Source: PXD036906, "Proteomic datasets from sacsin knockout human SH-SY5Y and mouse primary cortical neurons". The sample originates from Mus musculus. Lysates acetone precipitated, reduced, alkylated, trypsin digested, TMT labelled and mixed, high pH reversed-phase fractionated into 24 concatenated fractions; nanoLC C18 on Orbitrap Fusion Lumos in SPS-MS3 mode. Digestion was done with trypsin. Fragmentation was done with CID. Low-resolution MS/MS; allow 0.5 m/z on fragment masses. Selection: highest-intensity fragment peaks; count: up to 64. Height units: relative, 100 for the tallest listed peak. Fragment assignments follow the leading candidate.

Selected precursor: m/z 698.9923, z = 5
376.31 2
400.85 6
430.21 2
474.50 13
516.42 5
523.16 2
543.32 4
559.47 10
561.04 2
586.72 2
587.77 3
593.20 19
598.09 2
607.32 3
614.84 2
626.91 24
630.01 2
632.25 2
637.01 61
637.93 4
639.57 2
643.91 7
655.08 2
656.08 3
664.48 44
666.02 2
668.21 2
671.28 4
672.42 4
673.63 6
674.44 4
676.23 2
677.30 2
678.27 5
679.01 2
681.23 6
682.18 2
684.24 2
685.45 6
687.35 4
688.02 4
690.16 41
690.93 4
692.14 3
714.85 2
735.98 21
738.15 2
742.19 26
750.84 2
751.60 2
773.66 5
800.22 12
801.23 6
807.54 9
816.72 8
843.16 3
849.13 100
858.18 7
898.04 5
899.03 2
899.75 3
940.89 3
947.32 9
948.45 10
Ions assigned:
376.31,y1
559.47,y13^3
593.20,y14^3
626.91,y15^3
664.48,y16^3
735.98,y18^3
816.72,y20^3
671.28,b4
947.32,b6
807.54,b12^2
849.13,y21^3 or b13-H2O^2
First choice: (+229.16)-SIIQEFPEITILTTEVHPVAPTHFGQK(+229.16)
ID confidence: very high, 99%
Modifications: a TMT 6/10/11-plex tag on the N-terminus and a TMT 6/10/11-plex tag on K27 | Calculated monoisotopic mass: 3489.9277 Da | Precursor mass error: -0.7 ppm | Intensity explained: 44% | Bonds covered: 9 of 26 | Source protein: Uracil phosphoribosyltransferase homolog (Uprt, B1AVZ0) | Species: Mus musculus | Order not shown by the fragments: S1-Q4, E5-F6, E8-I9, T10-I11, E15-Q26